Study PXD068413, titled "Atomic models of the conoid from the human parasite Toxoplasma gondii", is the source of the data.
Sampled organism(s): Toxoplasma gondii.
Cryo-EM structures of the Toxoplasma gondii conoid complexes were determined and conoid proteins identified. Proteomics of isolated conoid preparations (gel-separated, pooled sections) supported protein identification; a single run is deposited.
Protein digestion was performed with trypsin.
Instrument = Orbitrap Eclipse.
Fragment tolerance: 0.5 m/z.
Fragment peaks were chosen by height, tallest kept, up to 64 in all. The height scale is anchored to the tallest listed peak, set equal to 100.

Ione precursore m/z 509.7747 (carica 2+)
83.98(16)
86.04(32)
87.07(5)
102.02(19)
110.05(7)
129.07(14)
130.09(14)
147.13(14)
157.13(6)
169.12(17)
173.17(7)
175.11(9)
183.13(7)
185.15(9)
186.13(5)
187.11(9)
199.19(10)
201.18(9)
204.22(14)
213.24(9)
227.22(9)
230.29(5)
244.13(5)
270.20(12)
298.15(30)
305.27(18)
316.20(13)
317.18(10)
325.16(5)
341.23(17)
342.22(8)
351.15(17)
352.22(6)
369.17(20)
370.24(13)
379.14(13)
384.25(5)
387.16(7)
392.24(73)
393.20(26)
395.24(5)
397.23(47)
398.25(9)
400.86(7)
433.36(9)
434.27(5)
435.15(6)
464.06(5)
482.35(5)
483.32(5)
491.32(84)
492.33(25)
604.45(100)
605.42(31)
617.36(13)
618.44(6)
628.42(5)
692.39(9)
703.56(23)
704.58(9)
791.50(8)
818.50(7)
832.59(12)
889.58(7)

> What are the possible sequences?
1. EGEVLVSTGK - 99%

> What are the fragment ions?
{"86.04": "immonium L/I", "147.13": "y1", "169.12": "b2-18", "187.11": "b2", "204.22": "y2", "298.15": "b3-18", "305.27": "y3", "316.20": "b3", "392.24": "y4", "393.20": "y4 M+1", "397.23": "b4-18", "398.25": "b4-18 M+1", "491.32": "y5", "492.33": "y5 M+1", "604.45": "y6", "605.42": "y6 M+1", "703.56": "y7", "704.58": "y7 M+1", "832.59": "y8", "889.58": "y9"}

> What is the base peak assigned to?
The annotation at m/z 604.45 is y6, which stands for the last 6 residues (LVSTGK), charge 1+.